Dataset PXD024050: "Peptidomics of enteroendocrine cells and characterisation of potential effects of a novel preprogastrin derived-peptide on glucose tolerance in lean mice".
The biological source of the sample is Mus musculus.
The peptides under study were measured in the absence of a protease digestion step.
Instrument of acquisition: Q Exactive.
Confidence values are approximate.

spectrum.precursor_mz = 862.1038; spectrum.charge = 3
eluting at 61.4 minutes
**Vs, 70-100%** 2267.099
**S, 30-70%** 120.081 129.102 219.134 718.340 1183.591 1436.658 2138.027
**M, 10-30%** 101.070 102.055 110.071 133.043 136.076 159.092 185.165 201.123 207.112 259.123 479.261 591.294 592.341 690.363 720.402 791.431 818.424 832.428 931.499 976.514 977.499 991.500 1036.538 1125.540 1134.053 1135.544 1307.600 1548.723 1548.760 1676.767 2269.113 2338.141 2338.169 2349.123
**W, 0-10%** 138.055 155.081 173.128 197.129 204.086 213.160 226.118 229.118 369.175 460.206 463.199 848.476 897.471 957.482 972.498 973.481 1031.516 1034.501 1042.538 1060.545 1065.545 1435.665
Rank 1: EIVHIQAGQC[Carbamidomethyl]GNQIGAKFWEVIS, 0.50; or EIVHLQAGQC[Carbamidomethyl]GNQIGAKFWEVIS, 0.50
Neutral mass: 2583.290 Da
What each peak is for the first candidate:
219.134,y2+
1036.538,y9+
479.261,b4+
592.341,b5+
720.402,b6+
791.431,b7+
848.476,b8+
976.514,b9+
1307.600,b12+
1435.665,b13+
718.340,b13++
1548.760,b14+
2138.027,b19+
2267.099,b20+
1134.053,b20++
1183.591,b21++
201.123,y2-H2O+
1060.545,b19-H2O++
1125.540,b20-NH3++
2349.123,b21-NH3+
102.055,a1+
185.165,internal IV-CO
213.160,internal IV
229.118,internal EV
463.199,internal FWE
591.294,internal KFWE
101.070,imm. Q
110.071,imm. H
120.081,imm. F
133.043,imm. C(cam)
159.092,imm. W